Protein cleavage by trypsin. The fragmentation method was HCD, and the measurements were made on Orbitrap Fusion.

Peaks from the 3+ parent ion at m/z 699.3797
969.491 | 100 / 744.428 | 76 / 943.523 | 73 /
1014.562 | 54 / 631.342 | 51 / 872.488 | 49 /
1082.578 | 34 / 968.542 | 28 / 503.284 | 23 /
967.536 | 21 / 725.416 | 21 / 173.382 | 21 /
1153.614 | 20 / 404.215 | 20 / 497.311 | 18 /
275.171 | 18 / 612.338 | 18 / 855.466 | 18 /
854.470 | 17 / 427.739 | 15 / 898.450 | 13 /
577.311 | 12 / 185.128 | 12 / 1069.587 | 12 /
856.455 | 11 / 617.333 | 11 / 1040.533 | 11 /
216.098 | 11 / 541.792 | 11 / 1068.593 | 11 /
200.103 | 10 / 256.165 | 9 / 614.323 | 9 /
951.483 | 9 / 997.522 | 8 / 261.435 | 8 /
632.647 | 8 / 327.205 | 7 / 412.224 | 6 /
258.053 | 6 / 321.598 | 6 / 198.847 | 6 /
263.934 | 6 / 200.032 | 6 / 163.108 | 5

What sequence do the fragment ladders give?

Precursor neutral mass is 2095.117 Da (m/z 699.3797, charge state 3+).

From a start of water plus a proton (19.018), the y ions read from the C-terminal end:
y ion 275.171: +256.153 = a gap that could be K + Q
y ion 404.215: +129.044 = E
y ion 503.284: +99.069 = V
y ion 631.342: +128.058 = Q
y ion 744.428: +113.086 = L/I
y ion 872.488: +128.060 = Q
y ion 943.523: +71.035 = A
y ion 1014.562: +71.039 = A
Remaining mass between the last y ion and MH+: 1081.56 = unidentified residues

b series, read from the N-terminus, beginning at a proton (1.007):
b2 185.128: +184.121 = a gap that could be A + L/I
b3 256.165: +71.037 = A
b4 327.205: +71.040 = A
b6 497.311: +170.106 = a gap that could be A + V, or G + L/I
b7 612.338: +115.027 = D
b8 725.416: +113.078 = L/I
b9 854.470: +129.054 = E
b10 969.491: +115.021 = D
b11 1082.578: +113.087 = L/I
b12 1153.614: +71.036 = A

Result: <184.121>AA<170.106>DLEDLAAQLQVE<256.153>, incomplete where a mass is shown. Read L as L or I.

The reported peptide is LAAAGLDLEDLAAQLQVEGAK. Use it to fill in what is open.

LA weighs 184.121, for the gap of 184.121.
GL weighs 170.106, for the gap of 170.106.
GAK weighs 256.154, for the gap of 256.153.
Whole peptide: calculated 2095.116 Da, measured 2095.117.

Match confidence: 99%
Annotated peaks: 969.49 is b10 | 744.43 is y7 | 943.52 is y9 | 1014.56 is y10 | 631.34 is y6 | 872.49 is y8 | 1082.58 is b11 | 503.28 is y5 | 725.42 is b8 | 1153.61 is b12 | 404.22 is y4 | 497.31 is b6 | 275.17 is y3 | 612.34 is b7 | 855.47 is y8-NH3 | 854.47 is b9 | 427.74 is y8-H2O++ | 185.13 is b2 | 200.10 is AQ internal | 256.17 is b3 | 614.32 is y6-NH3 | 951.48 is b10-H2O | 327.21 is b4